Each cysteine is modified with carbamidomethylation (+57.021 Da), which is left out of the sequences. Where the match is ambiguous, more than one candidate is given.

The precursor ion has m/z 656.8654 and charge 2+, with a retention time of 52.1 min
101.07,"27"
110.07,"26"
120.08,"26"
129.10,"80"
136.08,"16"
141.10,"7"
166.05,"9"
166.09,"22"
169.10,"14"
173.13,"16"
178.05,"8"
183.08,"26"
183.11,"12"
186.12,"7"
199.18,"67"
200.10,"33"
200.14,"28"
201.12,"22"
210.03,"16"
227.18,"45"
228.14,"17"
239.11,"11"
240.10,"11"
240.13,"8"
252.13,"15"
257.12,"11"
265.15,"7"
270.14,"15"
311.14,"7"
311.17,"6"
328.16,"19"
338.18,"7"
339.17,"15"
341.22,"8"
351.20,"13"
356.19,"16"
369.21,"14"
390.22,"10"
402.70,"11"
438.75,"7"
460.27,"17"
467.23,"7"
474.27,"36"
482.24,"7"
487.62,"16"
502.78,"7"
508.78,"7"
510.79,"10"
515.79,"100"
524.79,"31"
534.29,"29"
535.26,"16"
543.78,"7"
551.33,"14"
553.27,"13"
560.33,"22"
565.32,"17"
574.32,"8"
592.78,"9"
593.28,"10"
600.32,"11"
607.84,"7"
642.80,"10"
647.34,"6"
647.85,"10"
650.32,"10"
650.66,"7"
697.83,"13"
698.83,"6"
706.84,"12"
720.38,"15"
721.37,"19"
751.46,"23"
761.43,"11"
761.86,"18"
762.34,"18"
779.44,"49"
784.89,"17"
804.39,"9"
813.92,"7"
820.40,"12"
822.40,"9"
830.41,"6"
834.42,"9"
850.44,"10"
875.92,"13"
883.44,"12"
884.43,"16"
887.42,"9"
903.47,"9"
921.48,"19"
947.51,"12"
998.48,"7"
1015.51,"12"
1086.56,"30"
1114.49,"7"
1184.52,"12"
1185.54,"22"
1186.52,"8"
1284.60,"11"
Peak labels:
110.07: Imm-H
120.08: Imm-F
166.09: y1
199.18: a2
227.18: b2
252.13: internal PAT-H2O
265.15: y2
270.14: internal PAT
369.21: internal PATV
390.22: b7++
438.75: b8++
474.27: b9++
482.24: internal KESH
515.79: b10-H2O++
524.79: b10++
534.29: y5
535.26: y10-NH3++
543.78: y10++
565.32: b11-H2O++
574.32: b11++
600.32: y11++
647.85: p-H2O++
761.43: b7-H2O
779.44: b7
887.42: y8
1015.51: y9
1086.56: y10
What it could be:
  LLAKESHPATVF (confident, 99%)
Modifications: none; Theoretical neutral mass: 1311.7187 Da; Bonds covered: 9 of 11; Protein: NAD-capped RNA hydrolase NUDT12 (NUDT12, Q9BQG2); Protein's organism: Homo sapiens; Measured neutral mass: 1311.716 Da; Stretches of unproven order: E5-H7

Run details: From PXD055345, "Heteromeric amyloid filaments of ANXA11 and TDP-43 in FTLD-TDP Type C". The sample was taken from Homo sapiens. Sample details: material: prefrontal cortex, sarkosyl-insoluble filament extract; clinical group: FTLD-TDP type C; extract: sarkosyl-insoluble, chymotrypsin digest; fraction: 4. The proteins underwent chymotrypsin digestion. Fragment spectra were generated by HCD and measured on Q Exactive Plus.